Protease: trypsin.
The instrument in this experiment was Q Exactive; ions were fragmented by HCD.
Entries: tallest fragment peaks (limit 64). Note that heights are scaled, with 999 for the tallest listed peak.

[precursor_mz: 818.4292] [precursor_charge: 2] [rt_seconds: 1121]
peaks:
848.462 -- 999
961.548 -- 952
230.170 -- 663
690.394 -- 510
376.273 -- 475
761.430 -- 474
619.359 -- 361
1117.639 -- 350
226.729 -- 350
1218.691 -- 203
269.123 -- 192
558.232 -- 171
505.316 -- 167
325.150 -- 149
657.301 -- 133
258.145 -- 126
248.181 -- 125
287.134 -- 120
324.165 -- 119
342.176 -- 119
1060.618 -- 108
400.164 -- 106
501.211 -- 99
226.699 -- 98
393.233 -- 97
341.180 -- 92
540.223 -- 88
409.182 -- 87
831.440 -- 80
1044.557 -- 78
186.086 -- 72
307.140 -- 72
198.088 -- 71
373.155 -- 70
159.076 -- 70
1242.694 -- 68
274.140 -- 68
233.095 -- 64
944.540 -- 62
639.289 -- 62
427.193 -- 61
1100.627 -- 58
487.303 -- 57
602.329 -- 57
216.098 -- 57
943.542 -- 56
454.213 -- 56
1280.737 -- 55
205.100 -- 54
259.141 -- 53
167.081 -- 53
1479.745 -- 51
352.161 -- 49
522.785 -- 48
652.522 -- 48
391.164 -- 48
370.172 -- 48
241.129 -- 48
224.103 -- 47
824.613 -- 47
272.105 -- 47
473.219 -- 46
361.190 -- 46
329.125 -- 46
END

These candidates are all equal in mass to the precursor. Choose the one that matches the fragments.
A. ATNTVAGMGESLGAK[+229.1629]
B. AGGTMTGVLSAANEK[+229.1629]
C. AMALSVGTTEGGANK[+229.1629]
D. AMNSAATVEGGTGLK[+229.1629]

Result: B, AGGTMTGVLSAANEK[+229.1629].

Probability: 99%
Assigned peaks:
848.462: y6
961.548: y7
230.170: intact tag
690.394: y4
376.273: y1
761.430: y5
619.359: y3
1117.639: y9
1218.691: y10
269.123: b4-H2O
558.232: b7-H2O
505.316: y2
657.301: b8-H2O
258.145: TGV internal
287.134: b4
1060.618: y8
400.164: b5-H2O
501.211: b6-H2O
831.440: y6-NH3
186.086: b3
198.088: GGT-H2O internal
159.076: GT internal
233.095: TM internal
944.540: y7-H2O iso1
487.303: y2-H2O
602.329: y3-NH3
216.098: GGT internal
943.542: y7-H2O
205.100: TM-CO internal
259.141: a4
391.164: GTMT internal